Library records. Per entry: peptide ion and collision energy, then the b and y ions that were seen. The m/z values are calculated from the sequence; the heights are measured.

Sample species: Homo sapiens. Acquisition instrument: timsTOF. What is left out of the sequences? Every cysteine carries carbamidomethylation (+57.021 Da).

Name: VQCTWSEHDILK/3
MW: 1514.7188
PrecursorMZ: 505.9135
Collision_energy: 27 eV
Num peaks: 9
228.134 598 b2
260.197 553 y2
388.165 598 b3
514.264 446 y8^2
625.367 508 y5
644.803 999 y10^2
754.409 535 y6
841.441 633 y7
1027.521 446 y8

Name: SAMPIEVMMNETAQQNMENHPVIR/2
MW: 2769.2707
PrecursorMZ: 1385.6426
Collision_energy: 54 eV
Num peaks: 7
484.324 922 y4
500.254 505 b5
621.383 900 y5
629.296 922 b6
859.405 999 b8
864.469 296 y7
1237.611 494 y10

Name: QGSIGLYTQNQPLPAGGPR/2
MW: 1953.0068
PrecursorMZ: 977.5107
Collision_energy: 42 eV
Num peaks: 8
443.225 999 b5
554.305 735 y6
719.372 852 b7
764.441 509 y8
820.420 490 b8
1006.543 744 y10
1235.649 833 y12
1398.712 617 y13

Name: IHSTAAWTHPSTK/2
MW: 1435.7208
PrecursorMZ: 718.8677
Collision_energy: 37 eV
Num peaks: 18
248.160 700 y2
251.150 433 b2
335.193 661 y3
338.182 543 b3
432.245 865 y4
439.230 999 b4
510.267 503 b5
569.304 378 y5
581.304 440 b6
670.352 732 y6
767.383 920 b7
856.431 559 y7
868.431 724 b8
927.468 299 y8
998.505 244 y9
1005.490 590 b9
1099.553 629 y10
1186.585 858 y11

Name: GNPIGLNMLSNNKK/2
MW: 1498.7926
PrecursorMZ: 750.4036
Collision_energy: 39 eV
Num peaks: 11
382.208 999 b4
389.251 564 y3
552.314 537 b6
590.326 518 y5
797.397 509 b8
834.450 537 y7
948.493 916 y8
1061.577 842 y9
1111.556 370 b11
1118.599 361 y10
1225.599 638 b12

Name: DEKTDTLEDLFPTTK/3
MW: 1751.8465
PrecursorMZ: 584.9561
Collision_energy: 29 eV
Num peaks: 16
245.077 528 b2
353.710 601 y6^2
446.261 450 y4
474.219 413 b4
475.745 711 y8^2
524.227 513 b9^2
589.246 350 b5
593.329 476 y5
690.294 497 b6
706.413 371 y6
754.896 340 y13^2
803.378 141 b7
821.440 999 y7
932.421 183 b8
950.483 314 y8
1047.448 241 b9

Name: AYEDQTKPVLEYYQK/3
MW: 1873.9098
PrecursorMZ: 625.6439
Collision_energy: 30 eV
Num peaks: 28
235.108 316 b2
364.150 154 b3
365.674 377 y5^2
422.216 185 y6^2
438.235 136 y3
467.219 180 b8^2
479.177 269 b4
520.277 304 y8^2
584.324 150 y9^2
601.298 154 y4
607.236 154 b5
634.848 220 y10^2
637.817 171 b11^2
698.877 178 y11^2
708.284 171 b6
730.341 313 y5
756.391 332 y12^2
820.912 999 y13^2
836.378 96 b7
843.425 108 y6
902.444 274 y14^2
933.431 185 b8
942.493 91 y7
1032.500 229 b9
1039.546 180 y8
1167.641 89 y9
1268.688 103 y10
1274.626 122 b11

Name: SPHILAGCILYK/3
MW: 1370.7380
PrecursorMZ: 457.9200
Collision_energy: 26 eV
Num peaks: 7
322.151 751 b3
412.720 710 y7^2
423.260 768 y3
548.319 999 b5
676.378 611 b7
696.375 413 y5
753.396 289 y6

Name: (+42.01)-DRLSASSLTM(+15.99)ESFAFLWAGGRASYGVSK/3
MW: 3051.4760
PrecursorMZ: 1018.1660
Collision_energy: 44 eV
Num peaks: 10
514.262 472 b4
585.299 614 b5
759.363 999 b7
851.393 411 b15^2
872.447 553 b8
907.935 806 b16^2
1000.975 401 b17^2
1036.493 284 b18^2
1093.515 675 b20^2
1336.605 304 b12

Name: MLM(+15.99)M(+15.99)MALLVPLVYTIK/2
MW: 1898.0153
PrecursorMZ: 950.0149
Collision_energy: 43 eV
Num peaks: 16
361.245 357 y3
392.167 839 b3
524.308 795 y4
539.203 890 b4
670.243 576 b5
736.460 314 y6
741.280 999 b6
833.513 809 y7
854.364 685 b7
932.582 795 y8
967.448 693 b8
1045.666 656 y9
1066.517 270 b9
1158.750 715 y10
1229.787 452 y11
1360.827 211 y12

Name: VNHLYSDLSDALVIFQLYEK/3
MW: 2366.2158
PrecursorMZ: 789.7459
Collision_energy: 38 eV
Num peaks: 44
214.119 31 b2
276.155 111 y2
351.178 131 b3
414.219 79 y6^2
415.196 108 b7^2
439.219 310 y3
464.262 198 b4
470.761 119 y7^2
471.738 185 b8^2
515.254 121 b9^2
520.295 69 y8^2
552.303 188 y4
572.767 550 b10^2
576.837 35 y9^2
608.286 888 b11^2
627.325 192 b5
664.828 275 b12^2
680.361 294 y5
714.357 185 b6
714.362 216 b13^2
770.904 28 b14^2
827.430 999 y6
827.440 66 y14^2
829.384 259 b7
844.438 61 b15^2
908.467 29 b16^2
940.514 971 y7
942.468 89 b8
952.488 12 y16^2
965.009 36 b17^2
1029.500 55 b9
1039.582 734 y8
1046.541 43 b18^2
1077.560 16 y18^2
1134.581 14 y19^2
1144.527 133 b10
1152.666 90 y9
1215.564 398 b11
1223.703 38 y10
1328.648 183 b12
1338.730 45 y11
1425.762 34 y12
1427.717 84 b13
1540.801 25 b14

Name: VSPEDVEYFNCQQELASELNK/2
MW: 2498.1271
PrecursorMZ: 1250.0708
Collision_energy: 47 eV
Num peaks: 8
503.282 430 y4
590.314 611 y5
661.352 999 y6
756.341 430 b7
919.404 270 b8
1031.537 611 y9
1066.473 645 b9
1319.626 180 y11